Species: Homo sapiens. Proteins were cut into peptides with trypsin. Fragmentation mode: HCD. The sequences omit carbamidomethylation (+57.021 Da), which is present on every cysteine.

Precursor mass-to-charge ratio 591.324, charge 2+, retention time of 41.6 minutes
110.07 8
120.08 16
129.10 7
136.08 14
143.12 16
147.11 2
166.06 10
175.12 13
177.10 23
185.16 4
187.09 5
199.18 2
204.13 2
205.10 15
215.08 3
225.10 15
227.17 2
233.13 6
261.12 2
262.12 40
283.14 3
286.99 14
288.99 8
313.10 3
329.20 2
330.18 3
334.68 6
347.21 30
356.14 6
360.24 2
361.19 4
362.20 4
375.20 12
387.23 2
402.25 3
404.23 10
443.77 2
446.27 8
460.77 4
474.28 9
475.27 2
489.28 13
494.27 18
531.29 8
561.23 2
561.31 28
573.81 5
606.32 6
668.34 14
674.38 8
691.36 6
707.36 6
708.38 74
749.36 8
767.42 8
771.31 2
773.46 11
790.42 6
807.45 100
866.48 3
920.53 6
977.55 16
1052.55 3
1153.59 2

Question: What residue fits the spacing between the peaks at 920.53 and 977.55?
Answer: Taking the difference yields 57.02, in agreement with glycine (G), residue mass 57.02.

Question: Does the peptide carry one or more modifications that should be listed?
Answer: Nope.

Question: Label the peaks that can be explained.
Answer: y1 +R at 175.12 | y3 +GK at 360.24 | y5 +SN at 561.31 | y7 +VF at 807.45 | y7(2+) at 404.23 | y8 +I at 920.53 | y8(2+) at 460.77 | y9 +G at 977.55 | y9(2+) at 489.28 | b2 +GF at 205.10 | b3 +G at 262.12 | b4 +I at 375.20 | b5 +V at 474.28 | b7 +FS at 708.38 | y6-17 at 691.36 | y7-17 at 790.42 | b2-18 at 187.09 | a2 at 177.10 | a4 at 347.21 | a5 at 446.27 | imm F at 120.08

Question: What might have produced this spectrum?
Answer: GFGIVFSNGKR (high, 99%)

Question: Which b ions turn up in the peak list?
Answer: b2, b3, b4, b5 and b7.

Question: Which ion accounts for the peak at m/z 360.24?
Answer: That peak, m/z 360.24, is y3: the last 3 residues (GKR), charge 1+.